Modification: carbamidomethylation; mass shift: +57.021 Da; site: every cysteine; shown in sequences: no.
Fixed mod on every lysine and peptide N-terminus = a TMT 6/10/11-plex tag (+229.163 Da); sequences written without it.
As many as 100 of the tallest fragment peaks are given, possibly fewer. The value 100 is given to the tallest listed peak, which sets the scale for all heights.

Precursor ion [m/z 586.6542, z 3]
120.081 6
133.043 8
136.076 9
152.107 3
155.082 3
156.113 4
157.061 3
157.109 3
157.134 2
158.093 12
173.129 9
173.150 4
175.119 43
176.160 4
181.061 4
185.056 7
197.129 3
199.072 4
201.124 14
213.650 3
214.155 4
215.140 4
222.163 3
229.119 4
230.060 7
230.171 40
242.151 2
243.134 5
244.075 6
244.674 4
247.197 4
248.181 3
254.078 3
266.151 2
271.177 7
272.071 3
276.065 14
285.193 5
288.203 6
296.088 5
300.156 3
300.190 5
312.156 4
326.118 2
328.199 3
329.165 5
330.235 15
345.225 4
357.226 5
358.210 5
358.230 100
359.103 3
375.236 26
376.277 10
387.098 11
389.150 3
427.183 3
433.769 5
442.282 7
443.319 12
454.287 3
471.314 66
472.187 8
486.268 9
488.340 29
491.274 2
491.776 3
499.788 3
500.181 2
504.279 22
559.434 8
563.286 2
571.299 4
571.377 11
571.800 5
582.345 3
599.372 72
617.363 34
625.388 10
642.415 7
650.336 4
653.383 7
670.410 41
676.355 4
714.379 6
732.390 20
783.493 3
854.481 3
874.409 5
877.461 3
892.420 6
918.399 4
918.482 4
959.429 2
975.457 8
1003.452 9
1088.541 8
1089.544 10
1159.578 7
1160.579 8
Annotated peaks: immonium C(cam) (133.04); y1-H2O (157.11); y1-NH3 (158.09); internal-SL-CO (173.13); y1 (175.12); internal-LT[-18.0106] (197.13); internal-SL (201.12); internal-LQ-CO (214.16); internal-LE-CO (215.14); internal-DL (229.12); tag ion (230.17); internal-LQ (242.15); internal-LE (243.13); internal-T[-18.0106]C (244.08); y2-NH3 (271.18); internal-CD (276.07); y2 (288.20); a1 (330.24); y3-H2O (357.23); y3-NH3 (358.21); b1 (358.23); internal-T[-18.0106]CD (359.10); y3 (375.24); internal-CDL (389.15); a2 (443.32); b2-NH3 (454.29); b2 (471.31); internal-LT[-18.0106]CD (472.19); y4-H2O (486.27); y4 (504.28); a3 (571.38); b3-NH3 (582.35); b3 (599.37); y5 (617.36); a4 (642.42); b4-NH3 (653.38); b4 (670.41); y6-H2O (714.38); y6 (732.39); b5 (783.49); y7-H2O (874.41); y7 (892.42); y8 (975.46); y9 (1088.54); y9 13C (1089.54); y10 (1159.58); y10 13C (1160.58)
ID: QLQALT[-18.0106]CDLESLR - 0.90
Mods: dehydration on T6; Precursor error: +3.6 ppm; Bonds covered: 12 of 12; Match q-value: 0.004; Protein: Glial fibrillary acidic protein (Gfap, P03995); Neutral mass: 1756.941 Da; Order not fixed by the main ion series: none

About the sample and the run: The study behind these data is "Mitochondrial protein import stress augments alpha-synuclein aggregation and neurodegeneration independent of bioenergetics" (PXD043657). The sample material stems from Mus musculus. Triton X-100 insoluble spinal cord fraction, EasyPep trypsin/Lys-C digestion, TMT labelling, pooled, high-pH reversed-phase fractionation into 8 fractions, 135 min nanoLC gradient, Orbitrap Fusion Lumos, MS2 at 50k resolution. The sample: material: spinal cord, Triton X-100 insoluble fraction; extract: 0.5% Triton X-100 insoluble fraction. The proteins underwent trypsin digestion. The mass spectrometer was Orbitrap Fusion Lumos.